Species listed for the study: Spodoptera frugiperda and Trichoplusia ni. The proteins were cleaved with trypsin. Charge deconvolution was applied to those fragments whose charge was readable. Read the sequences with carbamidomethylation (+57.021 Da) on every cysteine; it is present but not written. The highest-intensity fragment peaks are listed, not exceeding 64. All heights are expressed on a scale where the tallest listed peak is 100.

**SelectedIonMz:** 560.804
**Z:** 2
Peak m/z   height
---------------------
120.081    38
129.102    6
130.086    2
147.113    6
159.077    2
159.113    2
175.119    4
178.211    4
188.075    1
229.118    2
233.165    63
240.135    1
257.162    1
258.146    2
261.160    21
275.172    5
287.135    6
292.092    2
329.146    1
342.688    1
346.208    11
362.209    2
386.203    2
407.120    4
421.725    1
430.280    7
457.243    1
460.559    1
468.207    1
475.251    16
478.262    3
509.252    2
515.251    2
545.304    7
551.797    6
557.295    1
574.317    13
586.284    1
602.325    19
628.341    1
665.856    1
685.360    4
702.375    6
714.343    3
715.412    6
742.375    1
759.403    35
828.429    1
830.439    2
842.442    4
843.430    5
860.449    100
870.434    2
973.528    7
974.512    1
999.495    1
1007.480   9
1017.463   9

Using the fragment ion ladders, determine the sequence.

Given a precursor m/z of 560.804 and a charge of 2+, the neutral mass equals 1119.593 Da.

y fragments, read from the C-terminus, starting with one water and one proton (19.018):
y1 147.113: +128.095 = K
y2 275.172: +128.059 = Q
y3 346.208: +71.036 = A
y4 475.251: +129.043 = E
y5 574.317: +99.066 = V
y6 702.375: +128.058 = Q
y7 759.403: +57.028 = G
y8 860.449: +101.046 = T
y9 973.528: +113.079 = L/I
From the last y ion to the whole peptide (MH+): 147.07 = F

b ladder as read from the N-terminus, with a proton (1.007) as the base:
b2 261.160: +260.153 = a gap that could be F + L/I
b3 362.209: +101.049 = T
b 974.512: +612.303 = a stretch that the mass alone does not identify
Taking water and the last b ion from MH+ leaves 128.08 = K

With a calculated mass of 1119.592 Da, FLTGQVEAQK is the matched peptide. These steps cannot tell L from I.

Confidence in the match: confident
Annotation:
m/z 860.449: y8
m/z 233.165: a2
m/z 120.081: imm. F
m/z 759.403: y7
m/z 261.160: b2
m/z 475.251: y4
m/z 574.317: y5
m/z 346.208: y3
m/z 973.528: y9
m/z 147.113: y1
m/z 551.797: prec-H2O(2+)
m/z 129.102: y1-H2O
m/z 287.135: internal TGQ
m/z 702.375: y6
m/z 843.430: y8-NH3
m/z 275.172: y2
m/z 842.442: y8-H2O
m/z 685.360: y6-NH3
m/z 478.262: y9-H2O(2+)
m/z 130.086: y1-NH3
m/z 159.077: internal TG
m/z 258.146: y2-NH3
m/z 386.203: internal TGQV
m/z 362.209: b3
m/z 229.118: internal VE
m/z 342.688: y6-H2O(2+)
m/z 421.725: y8-H2O(2+)
m/z 457.243: y4-H2O
m/z 828.429: b8-H2O
m/z 628.341: b6-H2O
m/z 257.162: y2-H2O
m/z 974.512: b9
m/z 557.295: y5-NH3
m/z 742.375: y7-NH3
m/z 329.146: internal EAQ